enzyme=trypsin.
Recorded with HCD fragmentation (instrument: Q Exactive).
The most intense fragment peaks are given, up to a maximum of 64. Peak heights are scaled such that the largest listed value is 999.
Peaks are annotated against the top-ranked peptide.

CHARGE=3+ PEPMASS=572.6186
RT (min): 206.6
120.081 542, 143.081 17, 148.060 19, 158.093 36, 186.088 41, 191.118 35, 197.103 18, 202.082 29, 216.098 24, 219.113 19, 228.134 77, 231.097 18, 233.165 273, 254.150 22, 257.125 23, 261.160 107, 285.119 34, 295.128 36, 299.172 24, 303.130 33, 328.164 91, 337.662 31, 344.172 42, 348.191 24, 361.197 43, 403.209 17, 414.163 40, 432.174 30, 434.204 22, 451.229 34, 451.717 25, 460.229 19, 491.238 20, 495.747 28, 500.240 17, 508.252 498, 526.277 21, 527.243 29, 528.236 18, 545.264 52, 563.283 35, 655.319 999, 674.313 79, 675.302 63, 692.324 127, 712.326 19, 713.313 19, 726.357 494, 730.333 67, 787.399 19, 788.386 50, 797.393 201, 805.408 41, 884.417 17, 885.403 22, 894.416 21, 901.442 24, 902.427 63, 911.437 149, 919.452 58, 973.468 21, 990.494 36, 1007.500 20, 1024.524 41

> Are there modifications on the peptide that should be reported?
The answer is no.

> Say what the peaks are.
y1 (148.060), y2 (295.128), y3 (451.229), y4 (508.252), y5 (655.319), y5^2 (328.164), y6 (726.357), y7 (797.393), y8 (911.437), y9 (1024.524), b2 (261.160), b3 (348.191), b5 (563.283), b6 (692.324), b7 (805.408), b8 (919.452), b9 (990.494), y3-NH3 (434.204), y8-NH3 (894.416), y9-NH3 (1007.500), b6-H2O (674.313), b6-NH3 (675.302), b7-H2O (787.399), b7-NH3 (788.386), b8-H2O (901.442), b8-NH3 (902.427), b9-NH3 (973.468), a2 (233.165), AA internal (143.081), NA-CO internal (158.093), NA internal (186.088), AF-CO internal (191.118), SN internal (202.082), NT internal (216.098), AF internal (219.113), LN internal (228.134), TE internal (231.097), NAA internal (257.125), SNT-H2O internal (285.119), LNA internal (299.172), SNT internal (303.130), FGR internal (361.197), SNTE internal (432.174), immonium F (120.081)

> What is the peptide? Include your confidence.
FLSNTELNAAFGRFE - 99%

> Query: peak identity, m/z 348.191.
Peak m/z 348.191 -> b3: the first 3 residues (FLS), charge 1+.

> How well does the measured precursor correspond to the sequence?
The deviation from the calculated m/z of 572.6178 is +1.4 ppm.